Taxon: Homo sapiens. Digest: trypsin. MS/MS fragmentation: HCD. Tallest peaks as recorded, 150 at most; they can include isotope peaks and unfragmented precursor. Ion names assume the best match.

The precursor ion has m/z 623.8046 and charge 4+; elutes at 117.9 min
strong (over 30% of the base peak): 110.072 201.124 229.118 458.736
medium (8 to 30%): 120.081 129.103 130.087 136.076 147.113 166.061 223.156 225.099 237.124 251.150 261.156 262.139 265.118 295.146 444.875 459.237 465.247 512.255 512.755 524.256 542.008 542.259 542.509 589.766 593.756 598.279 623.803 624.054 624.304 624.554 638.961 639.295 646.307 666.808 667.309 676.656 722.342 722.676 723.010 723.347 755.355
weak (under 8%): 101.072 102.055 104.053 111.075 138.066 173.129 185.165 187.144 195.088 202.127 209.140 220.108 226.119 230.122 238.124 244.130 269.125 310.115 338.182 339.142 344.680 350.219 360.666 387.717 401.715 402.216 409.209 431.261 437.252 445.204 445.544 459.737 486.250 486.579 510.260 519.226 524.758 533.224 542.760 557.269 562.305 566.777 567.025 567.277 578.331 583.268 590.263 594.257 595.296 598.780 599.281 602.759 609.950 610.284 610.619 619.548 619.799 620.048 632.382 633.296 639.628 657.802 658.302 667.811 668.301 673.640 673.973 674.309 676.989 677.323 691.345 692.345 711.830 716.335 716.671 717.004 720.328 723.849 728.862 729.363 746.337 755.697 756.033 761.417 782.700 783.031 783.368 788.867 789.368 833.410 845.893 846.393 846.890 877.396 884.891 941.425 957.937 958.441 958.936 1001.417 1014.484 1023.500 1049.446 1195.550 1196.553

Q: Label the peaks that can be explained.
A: 147.113 (y1) | 262.139 (y2) | 409.209 (y3) | 1023.500 (y8) | 512.255 (y8++) | 1195.550 (y10) | 598.279 (y10++) | 666.808 (y11++) | 444.875 (y11+++) | 788.867 (y13++) | 845.893 (y14++) | 609.950 (y15+++) | 957.937 (y16++) | 638.961 (y16+++) | 1014.484 (y17++) | 676.656 (y17+++) | 722.342 (y18+++) | 542.008 (y18++++) | 566.777 (y19++++) | 229.118 (b2) | 465.247 (b4) | 578.331 (b5) | 401.715 (b7++) | 458.736 (b8++) | 524.256 (b9++) | 782.700 (b20+++) | 129.103 (y1-H2O) | 130.087 (y1-NH3) | 244.130 (y2-H2O) | 589.766 (y10-NH3++) | 657.802 (y11-H2O++) | 658.302 (y11-NH3++) | 201.124 (a2) | 437.252 (a4) | 619.548 (precursor-NH3++++) | 623.803 (precursor++++) | 195.088 (internal-HG) | 223.156 (internal-HL-CO) | 225.099 (internal-SH) | 251.150 (internal-HL) | 310.115 (internal-HGD) | 338.182 (internal-HLS) | 339.142 (internal-SHN) | 350.219 (internal-LVH) | 104.053 (M immonium) | 110.072 (H immonium) | 120.081 (F immonium) | 111.075 (H immonium iso1) | 202.127 (a2 iso1) | 230.122 (b2 iso1) | 402.216 (b7++ iso1) | 459.237 (b8++ iso1) | 459.737 (b8++ iso2) | 512.755 (y8++ iso1) | 524.758 (b9++ iso1) | 542.259 (y18++++ iso1) | 542.509 (y18++++ iso2) | 542.760 (y18++++ iso3) | 567.025 (y19++++ iso1) | 567.277 (y19++++ iso2) | 590.263 (y10-NH3++ iso1) | 598.780 (y10++ iso1) | 599.281 (y10++ iso2) | 610.284 (y15+++ iso1) | 610.619 (y15+++ iso2) | 619.799 (precursor-NH3++++ iso1) | 620.048 (precursor-NH3++++ iso2) | 624.054 (precursor++++ iso1) | 624.304 (precursor++++ iso2) | 624.554 (precursor++++ iso3) | 639.295 (y16+++ iso1) | 639.628 (y16+++ iso2) | 667.309 (y11++ iso1) | 667.811 (y11++ iso2) | 676.989 (y17+++ iso1) | 677.323 (y17+++ iso2) | 722.676 (y18+++ iso1) | 723.010 (y18+++ iso2) | 723.347 (y18+++ iso3) | 783.031 (b20+++ iso1) | 783.368 (b20+++ iso2) | 789.368 (y13++ iso1) | 846.393 (y14++ iso1) | 846.890 (y14++ iso2) | 958.441 (y16++ iso1) | 958.936 (y16++ iso2) | 1196.553 (y10 iso1)

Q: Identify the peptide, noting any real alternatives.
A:
- DLVHLSHNMLHGDGTNRWFDK [99%]